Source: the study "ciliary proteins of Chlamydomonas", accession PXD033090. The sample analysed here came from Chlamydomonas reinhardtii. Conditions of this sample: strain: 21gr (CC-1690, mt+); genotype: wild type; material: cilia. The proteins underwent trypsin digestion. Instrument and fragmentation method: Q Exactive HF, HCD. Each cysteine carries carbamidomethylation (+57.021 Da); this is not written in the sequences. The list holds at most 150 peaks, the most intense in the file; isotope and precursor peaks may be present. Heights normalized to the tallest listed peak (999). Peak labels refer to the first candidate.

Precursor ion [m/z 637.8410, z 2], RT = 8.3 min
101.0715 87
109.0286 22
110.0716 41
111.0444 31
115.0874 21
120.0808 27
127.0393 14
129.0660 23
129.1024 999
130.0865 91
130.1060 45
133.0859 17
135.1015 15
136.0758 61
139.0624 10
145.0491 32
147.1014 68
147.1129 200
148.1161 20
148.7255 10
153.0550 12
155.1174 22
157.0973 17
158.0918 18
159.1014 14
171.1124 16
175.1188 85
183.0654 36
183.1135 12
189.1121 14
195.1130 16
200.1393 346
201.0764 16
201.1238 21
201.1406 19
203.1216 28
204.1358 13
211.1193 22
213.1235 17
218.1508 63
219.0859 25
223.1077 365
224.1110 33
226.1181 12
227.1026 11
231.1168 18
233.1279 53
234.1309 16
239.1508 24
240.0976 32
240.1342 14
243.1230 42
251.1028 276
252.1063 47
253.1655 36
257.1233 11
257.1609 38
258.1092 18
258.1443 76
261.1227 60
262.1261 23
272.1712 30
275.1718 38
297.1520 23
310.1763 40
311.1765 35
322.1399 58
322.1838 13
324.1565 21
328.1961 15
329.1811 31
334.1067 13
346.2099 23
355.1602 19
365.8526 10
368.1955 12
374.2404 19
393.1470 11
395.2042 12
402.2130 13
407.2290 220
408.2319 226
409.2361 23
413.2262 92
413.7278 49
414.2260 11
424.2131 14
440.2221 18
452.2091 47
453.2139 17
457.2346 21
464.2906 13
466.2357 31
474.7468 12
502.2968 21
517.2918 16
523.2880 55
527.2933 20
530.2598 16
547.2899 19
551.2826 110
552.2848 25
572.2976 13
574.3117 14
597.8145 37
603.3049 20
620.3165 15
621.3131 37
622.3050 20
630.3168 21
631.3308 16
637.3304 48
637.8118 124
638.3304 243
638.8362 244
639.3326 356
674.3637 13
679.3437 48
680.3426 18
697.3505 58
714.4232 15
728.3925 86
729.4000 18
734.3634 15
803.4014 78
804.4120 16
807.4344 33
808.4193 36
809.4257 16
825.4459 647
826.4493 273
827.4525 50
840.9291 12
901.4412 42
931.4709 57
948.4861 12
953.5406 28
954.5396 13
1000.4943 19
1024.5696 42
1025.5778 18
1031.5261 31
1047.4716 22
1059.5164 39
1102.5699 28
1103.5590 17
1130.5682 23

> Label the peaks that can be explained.
101.0715 → imm. Q
129.1024 → y1-H2O
130.0865 → y1-NH3
130.1060 → y1-H2O iso1
136.0758 → imm. Y
147.1129 → y1
148.1161 → y1 iso1
223.1077 → a2
224.1110 → a2 iso1
251.1028 → b2
252.1063 → b2 iso1
257.1609 → y2-H2O
258.1443 → y2-NH3
275.1718 → y2
322.1399 → b3
324.1565 → internal-PPE
355.1602 → internal-PEQ
374.2404 → y3
413.2262 → y7(2+)
413.7278 → y7(2+) iso1
414.2260 → y7(2+) iso2
502.2968 → y4
530.2598 → b5-NH3
547.2899 → b5
551.2826 → internal-PPEQV
552.2848 → internal-PPEQV iso1
679.3437 → internal-PPEQVQ
680.3426 → internal-PPEQVQ iso1
728.3925 → y6
729.4000 → y6 iso1
807.4344 → y7-H2O
808.4193 → y7-NH3
809.4257 → y7-NH3 iso1
825.4459 → y7
826.4493 → y7 iso1
827.4525 → y7 iso2
901.4412 → b8
953.5406 → y8
954.5396 → y8 iso1
1024.5696 → y9
1025.5778 → y9 iso1

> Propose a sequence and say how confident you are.
SYAKPPEQVQK [0.99]

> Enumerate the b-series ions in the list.
b2, b3, b5 and b8.

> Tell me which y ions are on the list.
y1, y2, y3, y4, y6, y7, y8 and y9.

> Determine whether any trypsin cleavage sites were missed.
No, none.